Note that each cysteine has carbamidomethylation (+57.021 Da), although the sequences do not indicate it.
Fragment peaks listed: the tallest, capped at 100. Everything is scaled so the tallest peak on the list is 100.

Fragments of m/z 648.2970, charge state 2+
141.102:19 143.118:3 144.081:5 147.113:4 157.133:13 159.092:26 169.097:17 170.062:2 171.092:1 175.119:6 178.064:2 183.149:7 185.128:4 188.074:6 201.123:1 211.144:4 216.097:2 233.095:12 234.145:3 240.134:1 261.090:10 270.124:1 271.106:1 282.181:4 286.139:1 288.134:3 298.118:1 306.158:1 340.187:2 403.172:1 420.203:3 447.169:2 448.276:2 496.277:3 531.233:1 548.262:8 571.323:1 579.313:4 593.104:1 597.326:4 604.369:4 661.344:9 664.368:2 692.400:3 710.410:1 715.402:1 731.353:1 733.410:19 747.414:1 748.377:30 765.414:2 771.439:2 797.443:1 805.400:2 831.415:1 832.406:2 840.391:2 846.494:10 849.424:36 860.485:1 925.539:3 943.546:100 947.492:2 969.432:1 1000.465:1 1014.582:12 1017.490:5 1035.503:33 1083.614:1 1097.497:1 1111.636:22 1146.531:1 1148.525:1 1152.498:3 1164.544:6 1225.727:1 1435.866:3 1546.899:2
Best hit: MEWTSLQNMR
Estimated confidence: very strong
Modified residues: none
Calculated mass: 1294.5798 Da
Explained intensity: 37%
Backbone bonds with an ion: 9 of 9
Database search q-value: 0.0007
Peptide ends: one end was not made by the enzyme
Stretches of unproven order: none
Fragment matches: 159.092 [immonium W]; 175.119 [y1]; 233.095 [a2]; 261.090 [b2]; 306.158 [y2]; 403.172 [y3-17]; 420.203 [y3]; 447.169 [b3]; 531.233 [y4-17]; 548.262 [y4]; 661.344 [y5]; 731.353 [y6-17]; 748.377 [y6]; 831.415 [y7-18]; 849.424 [y7]; 1017.490 [y8-18]; 1035.503 [y8]; 1146.531 [y9-18]; 1164.544 [y9]

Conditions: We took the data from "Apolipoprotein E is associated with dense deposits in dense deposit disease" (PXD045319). The biological material was derived from Homo sapiens. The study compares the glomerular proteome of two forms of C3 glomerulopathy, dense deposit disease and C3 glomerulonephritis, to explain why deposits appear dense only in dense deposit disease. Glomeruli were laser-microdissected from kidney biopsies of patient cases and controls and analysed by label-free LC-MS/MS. Sample conditions: material: laser-microdissected glomeruli (FFPE kidney biopsy); clinical group: dense deposit disease. Proteolysis was carried out with trypsin.